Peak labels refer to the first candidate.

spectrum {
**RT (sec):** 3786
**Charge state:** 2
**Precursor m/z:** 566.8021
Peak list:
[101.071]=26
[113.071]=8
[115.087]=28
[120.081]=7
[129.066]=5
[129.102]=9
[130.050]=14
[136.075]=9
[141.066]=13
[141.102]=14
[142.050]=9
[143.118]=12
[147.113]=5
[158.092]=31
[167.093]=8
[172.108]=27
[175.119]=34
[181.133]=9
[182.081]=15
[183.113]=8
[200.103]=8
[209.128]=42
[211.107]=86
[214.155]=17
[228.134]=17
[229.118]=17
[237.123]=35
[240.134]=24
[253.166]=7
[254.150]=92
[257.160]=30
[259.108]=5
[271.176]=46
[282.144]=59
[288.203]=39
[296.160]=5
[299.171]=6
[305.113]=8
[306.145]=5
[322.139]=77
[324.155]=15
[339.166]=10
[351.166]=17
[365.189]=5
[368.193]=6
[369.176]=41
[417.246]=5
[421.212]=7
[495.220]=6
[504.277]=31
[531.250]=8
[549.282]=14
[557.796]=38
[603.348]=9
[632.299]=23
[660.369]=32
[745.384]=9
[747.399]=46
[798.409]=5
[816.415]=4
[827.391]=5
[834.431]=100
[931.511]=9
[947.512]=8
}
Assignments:
y1 175.119
y2 288.203
y3 417.246
y4 504.277
y5 603.348
y6 660.369
y7 747.399
y8 834.431
y9 947.512
b2 299.171
y8-H2O 816.415
b2-NH3 282.144
b3-H2O 368.193
b3-NH3 369.176
b8-H2O 827.391
a1 158.092
a2 271.176
precursor-H2O++ 557.796
Imm-Q 101.071
Rank 1: [Carbamidomethyl]-QLSSGVSEIR - 75%
Observed mass: 1131.590 Da

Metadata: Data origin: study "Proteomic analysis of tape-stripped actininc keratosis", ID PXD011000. The sample is from Homo sapiens. Conditions of this sample: material: skin stratum corneum (tape strip); clinical group: actinic keratosis lesion. Proteins were proteolysed with trypsin. Precursors were fragmented using HCD; instrument: Q Exactive.